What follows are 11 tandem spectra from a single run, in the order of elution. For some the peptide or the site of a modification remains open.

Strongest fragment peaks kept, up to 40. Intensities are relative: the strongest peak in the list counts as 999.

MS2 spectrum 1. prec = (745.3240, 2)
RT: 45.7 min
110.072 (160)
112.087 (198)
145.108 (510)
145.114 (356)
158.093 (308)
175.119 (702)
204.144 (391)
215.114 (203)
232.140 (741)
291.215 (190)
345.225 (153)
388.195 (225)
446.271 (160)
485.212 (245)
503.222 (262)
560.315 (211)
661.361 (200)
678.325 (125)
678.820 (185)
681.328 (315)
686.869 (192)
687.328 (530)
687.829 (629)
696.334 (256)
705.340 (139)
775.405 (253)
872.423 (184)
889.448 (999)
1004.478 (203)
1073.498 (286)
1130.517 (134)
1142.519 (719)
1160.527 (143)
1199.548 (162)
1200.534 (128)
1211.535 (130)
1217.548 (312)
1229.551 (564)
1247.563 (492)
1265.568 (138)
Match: [iTRAQ4plex]-SSS[Phospho]DNNTNTLGR
Estimated confidence: strong
Other contenders: [iTRAQ4plex]-SS[Phospho]SDNNTNTLGR, very weak
The peaks do not settle the modification site.
Calculated monoisotopic mass: 1488.6328 Da
Bond coverage: 9 of 11
Protein: E3 ubiquitin-protein ligase HECTD1 (Hectd1, Q69ZR2)
Measured neutral mass: 1488.633 Da
Explained peaks for the first candidate: 175.119: y1, 345.225: y3, 446.271: y4, 560.315: y5, 661.361: y6, 775.405: y7, 889.448: y8, 1004.478: y9, 232.140: b1, 158.093: y1-17, 215.114: y2-17, 872.423: y8-17, 1073.498: y10-98, 388.195: b3-98, 503.222: b4-98, 1160.527: b10-98, 1217.548: b11-98, 204.144: a1, 696.334: precursor-98(2+), 112.087: immonium R-17, 145.108: intact tag

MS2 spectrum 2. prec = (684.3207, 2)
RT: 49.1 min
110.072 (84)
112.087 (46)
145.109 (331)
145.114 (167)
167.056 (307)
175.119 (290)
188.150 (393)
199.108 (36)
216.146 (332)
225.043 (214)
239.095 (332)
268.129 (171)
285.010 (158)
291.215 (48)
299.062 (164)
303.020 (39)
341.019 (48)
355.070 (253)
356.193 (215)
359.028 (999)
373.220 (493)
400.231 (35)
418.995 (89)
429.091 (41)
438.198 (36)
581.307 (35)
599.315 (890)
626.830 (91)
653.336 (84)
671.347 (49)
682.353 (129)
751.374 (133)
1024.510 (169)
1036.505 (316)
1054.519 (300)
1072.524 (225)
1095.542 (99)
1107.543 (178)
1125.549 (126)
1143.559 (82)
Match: [iTRAQ4plex]-APSTST[Phospho]PEPTR
Estimated confidence: strong
Calculated monoisotopic mass: 1366.6252 Da
Bond coverage: 5 of 10
Protein: Protein enabled homolog (Enah, Q03173)
Measured neutral mass: 1366.627 Da
Explained peaks: 175.119: y1, 373.220: y3, 599.315: y5, 216.146: b1, 400.231: b3, 356.193: y3-17, 581.307: y5-18, 682.353: y6-98, 1054.519: y10-98, 671.347: b6-98, 1095.542: b10-98, 188.150: a1, 112.087: immonium R-17, 145.109: intact tag

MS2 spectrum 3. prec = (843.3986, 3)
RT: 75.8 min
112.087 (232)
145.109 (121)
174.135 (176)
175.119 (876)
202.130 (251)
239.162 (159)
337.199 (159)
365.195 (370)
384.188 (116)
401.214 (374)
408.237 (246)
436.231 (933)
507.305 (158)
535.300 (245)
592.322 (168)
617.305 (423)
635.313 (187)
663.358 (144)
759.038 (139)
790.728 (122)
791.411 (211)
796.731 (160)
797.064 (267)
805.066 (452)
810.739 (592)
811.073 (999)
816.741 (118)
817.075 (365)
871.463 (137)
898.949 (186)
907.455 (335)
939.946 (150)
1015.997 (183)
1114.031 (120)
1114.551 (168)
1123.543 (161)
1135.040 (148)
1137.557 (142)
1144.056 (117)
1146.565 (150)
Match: [iTRAQ4plex]-GYAVGAQPRPSANREDFS[Phospho]PER
Estimated confidence: very strong
Calculated monoisotopic mass: 2527.1727 Da
Bond coverage: 10 of 20
Protein: E3 ubiquitin-protein ligase RBBP6 (Rbbp6, P97868)
Measured neutral mass: 2527.174 Da
Explained peaks: 175.119: y1, 401.214: y3, 202.130: b1, 365.195: b2, 436.231: b3, 535.300: b4, 592.322: b5, 663.358: b6, 791.411: b7, 907.455: b16(2+), 384.188: y3-17, 617.305: y5-98, 898.949: b16-17(2+), 174.135: a1, 337.199: a2, 408.237: a3, 507.305: a4, 810.739: precursor-98(3+), 112.087: immonium R-17, 145.109: intact tag, 811.073: precursor-98(3+) isotope

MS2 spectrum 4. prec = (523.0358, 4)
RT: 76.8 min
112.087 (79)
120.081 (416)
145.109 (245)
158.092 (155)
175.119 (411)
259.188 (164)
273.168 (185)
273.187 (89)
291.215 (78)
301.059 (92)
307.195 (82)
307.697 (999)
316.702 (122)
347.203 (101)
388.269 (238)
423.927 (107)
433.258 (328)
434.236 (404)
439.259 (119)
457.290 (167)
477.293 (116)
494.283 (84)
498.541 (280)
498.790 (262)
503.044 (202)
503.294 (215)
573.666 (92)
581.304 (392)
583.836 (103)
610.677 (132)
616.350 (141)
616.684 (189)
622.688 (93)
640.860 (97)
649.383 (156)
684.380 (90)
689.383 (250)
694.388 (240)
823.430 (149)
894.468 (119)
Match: [iTRAQ4plex]-QK[iTRAQ4plex]S[Phospho]PNK[iTRAQ4plex]AELFSTAR
Estimated confidence: very strong
Calculated monoisotopic mass: 2088.1094 Da
Bond coverage: 12 of 13
Protein: Replication factor C subunit 1 (Rfc1, P35601)
Measured neutral mass: 2088.114 Da
Explained peaks: 175.119: y1, 347.203: y3, 434.236: y4, 581.304: y5, 694.388: y6, 823.430: y7, 894.468: y8, 583.836: y9(2+), 640.860: y10(2+), 689.383: y11(2+), 273.168: b1, 273.187: b2(2+), 158.092: y1-17, 307.697: b3-98(2+), 649.383: b8-98(2+), 498.541: precursor-98(4+), 684.380: internal-PNK[iTRAQ4plex]AE, 112.087: immonium R-17, 120.081: immonium F, 145.109: intact tag, 498.790: precursor-98(4+) isotope

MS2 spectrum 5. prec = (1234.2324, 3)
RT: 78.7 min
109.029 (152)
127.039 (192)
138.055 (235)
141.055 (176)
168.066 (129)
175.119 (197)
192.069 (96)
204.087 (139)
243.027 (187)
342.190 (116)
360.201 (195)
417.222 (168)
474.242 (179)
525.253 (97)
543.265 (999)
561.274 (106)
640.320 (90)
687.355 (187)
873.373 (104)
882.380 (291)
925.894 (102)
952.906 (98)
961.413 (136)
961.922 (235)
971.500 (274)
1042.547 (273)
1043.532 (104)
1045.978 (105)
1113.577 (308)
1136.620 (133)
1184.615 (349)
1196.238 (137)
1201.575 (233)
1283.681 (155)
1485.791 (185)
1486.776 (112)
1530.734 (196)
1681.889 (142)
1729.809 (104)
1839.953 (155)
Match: [iTRAQ4plex]-GGTGGS[Phospho]PGSSSSSGSSREDSAPVTTVAAAGQVQQQQR
Estimated confidence: very weak
Other contenders: [iTRAQ4plex]-GGTGGSPGS[Phospho]SSSSGSSREDSAPVTTVAAAGQVQQQQR, very weak; [iTRAQ4plex]-GGTGGSPGSS[Phospho]SSSGSSREDSAPVTTVAAAGQVQQQQR, very weak; [iTRAQ4plex]-GGTGGSPGSSS[Phospho]SSGSSREDSAPVTTVAAAGQVQQQQR, very weak
The peaks do not settle the modification site.
Measured neutral mass: 3699.675 Da
Explained peaks for the first candidate: 175.119: y1, 687.355: y5, 971.500: y8, 1042.547: y9, 1113.577: y10, 1184.615: y11, 1283.681: y12, 1485.791: y14, 1681.889: y16, 1839.953: y18, 1530.734: y31(2+), 360.201: b3, 417.222: b4, 474.242: b5, 342.190: b3-18, 543.265: b6-98, 640.320: b7-98, 882.380: b19-98(2+), 925.894: b20-98(2+), 961.413: b21-98(2+), 1201.575: precursor-98(3+), 961.922: b21-98(2+) isotope

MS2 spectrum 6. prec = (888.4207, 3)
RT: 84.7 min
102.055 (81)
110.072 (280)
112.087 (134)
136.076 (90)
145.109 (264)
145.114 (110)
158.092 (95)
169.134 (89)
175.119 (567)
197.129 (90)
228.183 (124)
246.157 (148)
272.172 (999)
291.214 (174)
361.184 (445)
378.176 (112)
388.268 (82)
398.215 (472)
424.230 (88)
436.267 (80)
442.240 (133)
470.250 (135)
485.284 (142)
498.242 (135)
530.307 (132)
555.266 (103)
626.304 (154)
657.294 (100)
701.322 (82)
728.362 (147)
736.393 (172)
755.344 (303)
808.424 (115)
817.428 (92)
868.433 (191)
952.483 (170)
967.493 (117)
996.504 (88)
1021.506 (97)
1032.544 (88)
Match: [iTRAQ4plex]-TDHGAEIVYK[iTRAQ4plex]S[Phospho]PVVSGDTS[Phospho]PR
Estimated confidence: strong
Other contenders: [iTRAQ4plex]-TDHGAEIVYK[iTRAQ4plex]S[Phospho]PVVSGDT[Phospho]SPR, very weak
The peaks do not settle the modification site.
Calculated monoisotopic mass: 2662.2285 Da
Bond coverage: 10 of 20
Protein: Microtubule-associated protein tau (Mapt, P10637)
Measured neutral mass: 2662.240 Da
Explained peaks for the first candidate: 175.119: y1, 272.172: y2, 246.157: b1, 361.184: b2, 498.242: b3, 555.266: b4, 626.304: b5, 755.344: b6, 378.176: b6(2+), 868.433: b7, 967.493: b8, 158.092: y1-17, 442.240: y4-98, 701.322: y7-98, 996.504: y10-98, 736.393: b11-98(2+), 470.250: a3, 169.134: internal-PV-28, 197.129: internal-PV, 436.267: internal-YK[iTRAQ4plex], 102.055: immonium E, 110.072: immonium H, 112.087: immonium R-17, 136.076: immonium Y, 145.109: intact tag

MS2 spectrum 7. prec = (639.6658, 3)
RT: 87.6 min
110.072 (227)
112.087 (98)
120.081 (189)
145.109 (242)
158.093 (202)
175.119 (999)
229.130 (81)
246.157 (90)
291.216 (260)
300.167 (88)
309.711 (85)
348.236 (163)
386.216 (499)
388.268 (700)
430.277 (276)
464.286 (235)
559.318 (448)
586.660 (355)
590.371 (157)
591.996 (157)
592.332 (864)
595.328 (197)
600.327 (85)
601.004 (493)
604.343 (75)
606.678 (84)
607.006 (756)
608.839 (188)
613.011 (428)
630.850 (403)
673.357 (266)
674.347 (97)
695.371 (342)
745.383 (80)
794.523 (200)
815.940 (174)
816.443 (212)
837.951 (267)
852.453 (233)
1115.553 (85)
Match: [iTRAQ4plex]-SK[iTRAQ4plex]RPTS[Phospho]FADELAAR
Estimated confidence: weak
Other contenders: [iTRAQ4plex]-S[Phospho]K[iTRAQ4plex]RPTSFADELAAR, very weak; [iTRAQ4plex]-SK[iTRAQ4plex]RPT[Phospho]SFADELAAR, very weak
The peaks do not settle the modification site.
Protein: WASH complex subunit 2 (Washc2, Q6PGL7)
Measured neutral mass: 1915.976 Da
Explained peaks for the first candidate: 175.119: y1, 246.157: y2, 430.277: y4, 559.318: y5, 674.347: y6, 745.383: y7, 158.093: y1-17, 229.130: y2-17, 300.167: y3-17, 464.286: b6-98(2+), 630.850: b9-98(2+), 695.371: b10-98(2+), 607.006: precursor-98(3+), 112.087: immonium R-17, 120.081: immonium F, 145.109: intact tag

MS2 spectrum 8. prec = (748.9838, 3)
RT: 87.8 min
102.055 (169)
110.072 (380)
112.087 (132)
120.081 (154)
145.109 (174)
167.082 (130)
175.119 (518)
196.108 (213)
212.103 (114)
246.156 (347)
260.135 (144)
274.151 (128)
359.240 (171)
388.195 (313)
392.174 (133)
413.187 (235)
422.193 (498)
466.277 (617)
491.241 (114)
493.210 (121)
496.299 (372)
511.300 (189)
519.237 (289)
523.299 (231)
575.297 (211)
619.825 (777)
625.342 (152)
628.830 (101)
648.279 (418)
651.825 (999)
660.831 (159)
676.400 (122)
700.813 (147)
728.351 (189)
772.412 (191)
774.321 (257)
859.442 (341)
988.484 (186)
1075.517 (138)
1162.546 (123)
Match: [iTRAQ4plex]-DQMEGS[Phospho]PNSSESFEHIAR
Estimated confidence: very strong
Calculated monoisotopic mass: 2243.9276 Da
Bond coverage: 14 of 17
Protein: Protein PRRC2C (Prrc2c, Q3TLH4)
Measured neutral mass: 2243.930 Da
Explained peaks: 175.119: y1, 246.156: y2, 359.240: y3, 496.299: y4, 625.342: y5, 772.412: y6, 859.442: y7, 988.484: y8, 1075.517: y9, 1162.546: y10, 260.135: b1, 388.195: b2, 519.237: b3, 648.279: b4, 774.321: b6-98, 491.241: a3, 212.103: internal-PN, 102.055: immonium E, 110.072: immonium H, 112.087: immonium R-17, 120.081: immonium F, 145.109: intact tag

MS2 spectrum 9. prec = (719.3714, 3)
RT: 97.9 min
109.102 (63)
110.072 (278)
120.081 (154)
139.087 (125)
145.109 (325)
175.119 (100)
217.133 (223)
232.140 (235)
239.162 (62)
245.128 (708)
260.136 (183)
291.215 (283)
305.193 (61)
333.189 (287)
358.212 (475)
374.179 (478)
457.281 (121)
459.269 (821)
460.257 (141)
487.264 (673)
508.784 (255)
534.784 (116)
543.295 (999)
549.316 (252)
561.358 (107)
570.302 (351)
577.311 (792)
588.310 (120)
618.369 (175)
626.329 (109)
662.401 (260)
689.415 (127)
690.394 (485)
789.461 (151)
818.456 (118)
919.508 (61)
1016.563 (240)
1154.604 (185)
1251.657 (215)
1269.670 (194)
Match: [iTRAQ4plex]-STPFIVPSS[Phospho]PTEQGGRK[iTRAQ4plex]
Estimated confidence: strong
Calculated monoisotopic mass: 2155.0918 Da
Bond coverage: 11 of 16
Measured neutral mass: 2155.092 Da
Explained peaks: 291.215: y1, 561.358: y4, 689.415: y5, 818.456: y6, 919.508: y7, 460.257: y7(2+), 1016.563: y8, 508.784: y8(2+), 232.140: b1, 333.189: b2, 577.311: b4, 690.394: b5, 789.461: b6, 543.295: y9-98(2+), 1269.670: y11-98, 305.193: a2, 549.316: a4, 662.401: a5, 217.133: internal-PF-28, 245.128: internal-PF, 358.212: internal-PFI, 457.281: internal-PFIV, 120.081: immonium F, 145.109: intact tag

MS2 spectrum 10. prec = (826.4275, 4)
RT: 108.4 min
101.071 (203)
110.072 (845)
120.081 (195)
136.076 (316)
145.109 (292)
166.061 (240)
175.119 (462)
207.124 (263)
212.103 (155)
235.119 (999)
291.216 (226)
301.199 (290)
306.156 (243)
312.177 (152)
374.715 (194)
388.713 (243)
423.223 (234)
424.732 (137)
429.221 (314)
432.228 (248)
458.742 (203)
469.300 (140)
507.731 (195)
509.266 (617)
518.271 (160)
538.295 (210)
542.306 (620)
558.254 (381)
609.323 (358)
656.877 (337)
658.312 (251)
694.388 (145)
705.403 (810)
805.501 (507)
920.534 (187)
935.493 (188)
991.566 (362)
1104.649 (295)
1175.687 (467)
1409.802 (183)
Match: [iTRAQ4plex]-SQS[Phospho]LPHSATVTLSGTSDPHALADSALSK[iTRAQ4plex]R
Estimated confidence: weak
Other contenders: [iTRAQ4plex]-S[Phospho]QSLPHSATVTLSGTSDPHALADSALSK[iTRAQ4plex]R, weak
The peaks do not settle the modification site.
Protein: TBC1 domain family member 22A (Tbc1d22a, Q8R5A6)
Measured neutral mass: 3301.681 Da
Explained peaks for the first candidate: 175.119: y1, 805.501: y6, 920.534: y7, 991.566: y8, 1104.649: y9, 1175.687: y10, 656.877: y11(2+), 1409.802: y12, 705.403: y12(2+), 429.221: b3-98, 542.306: b4-98, 388.713: b6-98(2+), 432.228: b7-98(2+), 507.731: b8-18(2+), 518.271: b9-98(2+), 558.254: b9-18(2+), 658.312: b11-18(2+), 207.124: internal-PH-28, 235.119: internal-PH, 306.156: internal-PHA, 101.071: immonium Q, 110.072: immonium H, 145.109: intact tag

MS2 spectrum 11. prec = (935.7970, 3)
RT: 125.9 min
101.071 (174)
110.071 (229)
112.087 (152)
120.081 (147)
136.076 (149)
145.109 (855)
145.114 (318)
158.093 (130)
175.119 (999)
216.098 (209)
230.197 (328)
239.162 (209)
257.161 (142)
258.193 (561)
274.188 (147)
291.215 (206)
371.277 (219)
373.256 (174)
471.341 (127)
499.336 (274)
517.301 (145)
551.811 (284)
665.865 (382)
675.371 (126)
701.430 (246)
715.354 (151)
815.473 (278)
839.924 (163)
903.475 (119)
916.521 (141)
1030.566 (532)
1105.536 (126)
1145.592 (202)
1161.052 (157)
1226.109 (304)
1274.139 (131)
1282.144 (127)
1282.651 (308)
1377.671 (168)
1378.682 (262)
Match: [iTRAQ4plex]-LLQSQYRS[Phospho]LDMTDNTNSQLVVR
Estimated confidence: strong
Other contenders: [iTRAQ4plex]-LLQS[Phospho]QYRSLDMTDNTNSQLVVR, very weak
The peaks do not settle the modification site.
Calculated monoisotopic mass: 2804.3650 Da
Bond coverage: 13 of 21
Protein: Rho guanine nucleotide exchange factor 7 (Arhgef7, Q9ES28)
Measured neutral mass: 2804.369 Da
Explained peaks for the first candidate: 175.119: y1, 274.188: y2, 373.256: y3, 701.430: y6, 815.473: y7, 916.521: y8, 1030.566: y9, 1145.592: y10, 1377.671: y12, 258.193: b1, 371.277: b2, 499.336: b3, 517.301: b7(2+), 158.093: y1-17, 257.161: y2-17, 551.811: b8-98(2+), 665.865: b10-98(2+), 230.197: a1, 471.341: a3, 216.098: internal-QS, 101.071: immonium Q, 112.087: immonium R-17, 136.076: immonium Y, 145.109: intact tag, 1378.682: y12 isotope

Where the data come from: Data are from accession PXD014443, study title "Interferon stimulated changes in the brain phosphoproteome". Sampled organism(s): Mus musculus. Urea/thiourea lysis, reduction/alkylation, trypsin digestion, 4-plex iTRAQ labelling, phosphopeptide enrichment into single, multi and non-phosphorylated pools, offline HILIC fractionation (10 fractions), DDA on Q Exactive Plus. Experimental condition: material: primary astrocytes; extract: singly phosphorylated peptides; fraction: 2. Digested with trypsin.